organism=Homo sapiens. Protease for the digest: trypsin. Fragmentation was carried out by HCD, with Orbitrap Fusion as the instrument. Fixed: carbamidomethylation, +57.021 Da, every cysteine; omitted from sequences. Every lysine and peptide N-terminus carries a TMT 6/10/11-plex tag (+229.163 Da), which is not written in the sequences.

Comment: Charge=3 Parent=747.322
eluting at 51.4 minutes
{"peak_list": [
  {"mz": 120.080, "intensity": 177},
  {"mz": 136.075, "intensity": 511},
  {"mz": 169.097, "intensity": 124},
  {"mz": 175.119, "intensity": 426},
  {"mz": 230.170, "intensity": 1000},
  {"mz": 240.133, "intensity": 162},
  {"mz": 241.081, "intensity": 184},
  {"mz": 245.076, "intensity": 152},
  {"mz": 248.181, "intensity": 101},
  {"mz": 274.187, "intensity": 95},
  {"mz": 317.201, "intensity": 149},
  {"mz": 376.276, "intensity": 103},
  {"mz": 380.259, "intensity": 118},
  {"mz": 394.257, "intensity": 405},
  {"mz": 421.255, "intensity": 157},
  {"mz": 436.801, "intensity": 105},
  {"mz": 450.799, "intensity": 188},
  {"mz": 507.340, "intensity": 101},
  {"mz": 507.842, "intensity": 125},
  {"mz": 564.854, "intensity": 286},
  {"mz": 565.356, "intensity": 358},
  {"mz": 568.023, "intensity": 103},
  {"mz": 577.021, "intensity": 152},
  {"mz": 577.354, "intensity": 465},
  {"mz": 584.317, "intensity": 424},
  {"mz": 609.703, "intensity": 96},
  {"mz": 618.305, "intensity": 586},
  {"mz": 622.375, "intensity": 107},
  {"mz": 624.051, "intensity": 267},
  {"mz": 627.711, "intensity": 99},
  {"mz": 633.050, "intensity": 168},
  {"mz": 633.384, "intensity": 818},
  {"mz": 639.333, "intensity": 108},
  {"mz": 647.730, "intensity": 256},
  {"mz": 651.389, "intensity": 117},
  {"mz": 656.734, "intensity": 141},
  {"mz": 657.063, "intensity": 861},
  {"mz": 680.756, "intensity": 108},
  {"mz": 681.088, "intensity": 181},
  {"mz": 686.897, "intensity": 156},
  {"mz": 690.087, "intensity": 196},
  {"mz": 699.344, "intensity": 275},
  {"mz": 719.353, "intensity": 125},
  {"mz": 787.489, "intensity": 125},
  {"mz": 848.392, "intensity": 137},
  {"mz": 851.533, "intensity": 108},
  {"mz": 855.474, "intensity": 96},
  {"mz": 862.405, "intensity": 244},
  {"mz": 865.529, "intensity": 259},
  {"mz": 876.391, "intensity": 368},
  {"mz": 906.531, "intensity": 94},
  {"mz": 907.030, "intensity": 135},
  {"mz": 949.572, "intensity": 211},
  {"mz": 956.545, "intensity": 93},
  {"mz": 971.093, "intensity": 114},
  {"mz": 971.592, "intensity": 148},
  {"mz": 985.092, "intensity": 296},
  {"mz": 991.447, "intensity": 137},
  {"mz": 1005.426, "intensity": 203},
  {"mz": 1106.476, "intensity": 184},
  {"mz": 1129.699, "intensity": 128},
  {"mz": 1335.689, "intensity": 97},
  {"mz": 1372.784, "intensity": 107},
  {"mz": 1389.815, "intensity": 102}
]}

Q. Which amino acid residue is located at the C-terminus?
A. Arginine, i.e. R.

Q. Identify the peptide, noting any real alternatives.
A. SWDEEEEDEYDYFVR
ID confidence: 99%

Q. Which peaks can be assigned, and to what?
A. {"120.080": "imm F", "136.075": "imm Y", "175.119": "y1", "230.170": "whole tag", "274.187": "y2", "317.201": "b1", "421.255": "y3", "584.317": "y4", "618.305": "b3", "699.344": "y5", "848.392": "a5", "862.405": "y6", "876.391": "b5", "991.447": "y7", "1005.426": "b6", "1106.476": "y8"}